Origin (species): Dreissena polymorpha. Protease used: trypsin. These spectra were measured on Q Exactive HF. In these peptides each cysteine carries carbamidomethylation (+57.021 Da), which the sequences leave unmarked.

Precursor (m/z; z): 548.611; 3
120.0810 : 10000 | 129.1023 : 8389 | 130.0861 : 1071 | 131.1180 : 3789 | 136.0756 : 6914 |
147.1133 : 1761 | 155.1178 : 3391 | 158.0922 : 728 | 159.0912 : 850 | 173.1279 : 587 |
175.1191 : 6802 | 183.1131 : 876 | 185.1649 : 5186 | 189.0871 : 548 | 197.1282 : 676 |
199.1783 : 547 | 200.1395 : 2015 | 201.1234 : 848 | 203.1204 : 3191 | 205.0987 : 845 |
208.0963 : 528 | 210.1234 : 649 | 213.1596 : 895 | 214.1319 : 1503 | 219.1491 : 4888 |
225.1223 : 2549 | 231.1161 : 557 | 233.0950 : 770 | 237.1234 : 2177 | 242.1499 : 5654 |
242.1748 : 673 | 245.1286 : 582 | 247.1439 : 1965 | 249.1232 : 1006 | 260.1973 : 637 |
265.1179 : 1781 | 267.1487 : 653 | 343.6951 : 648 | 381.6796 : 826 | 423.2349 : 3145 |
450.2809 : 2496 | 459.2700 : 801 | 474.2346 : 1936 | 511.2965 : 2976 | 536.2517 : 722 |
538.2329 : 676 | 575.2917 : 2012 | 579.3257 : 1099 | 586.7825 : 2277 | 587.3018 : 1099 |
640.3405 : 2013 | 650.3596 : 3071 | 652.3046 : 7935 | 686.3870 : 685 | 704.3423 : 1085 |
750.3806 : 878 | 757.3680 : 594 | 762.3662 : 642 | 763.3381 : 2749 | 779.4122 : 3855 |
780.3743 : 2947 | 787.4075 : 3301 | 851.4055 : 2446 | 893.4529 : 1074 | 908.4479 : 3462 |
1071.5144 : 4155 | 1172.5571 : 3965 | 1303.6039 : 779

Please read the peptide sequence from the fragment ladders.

The precursor at m/z 548.611 with charge 3+ has a neutral mass of 1642.811 Da.

y series, read from the C-terminus, beginning at water plus a proton (19.018):
y1 175.1191: +156.1013 = R
y3 450.2809: +275.1618 = possibly F + K
y4 579.3257: +129.0448 = E
y5 650.3596: +71.0339 = A
y6 779.4122: +129.0526 = E
y7 908.4479: +129.0357 = E
y8 1071.5144: +163.0665 = Y
y9 1172.5571: +101.0427 = T
y10 1303.6039: +131.0468 = M
From the last y ion to the whole peptide (MH+): 340.21 = an open gap

From these steps alone: (340.21 Da)MTYEEAE(275.1618 Da)R.

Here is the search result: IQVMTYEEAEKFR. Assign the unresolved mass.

The gap of 340.21 is IQV, calculated 340.211.
The gap of 275.1618 is KF, calculated 275.163.
Total: 1642.802 Da calculated, 1642.811 Da from the precursor.

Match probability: 99%
What each peak is:
mz,ion
175.1191,y1
450.2809,y3
579.3257,y4
650.3596,y5
779.4122,y6
908.4479,y7
1071.5144,y8
1172.5571,y9
586.7825,y9^2+
1303.6039,y10
652.3046,y10^2+
242.1499,b2
158.0922,y1-NH3
225.1223,b2-NH3
203.1204,int. VM-CO
205.0987,int. MT-CO
231.1161,int. VM
233.0950,int. MT
237.1234,int. TY-CO
265.1179,int. TY
120.0810,imm F
136.0756,imm Y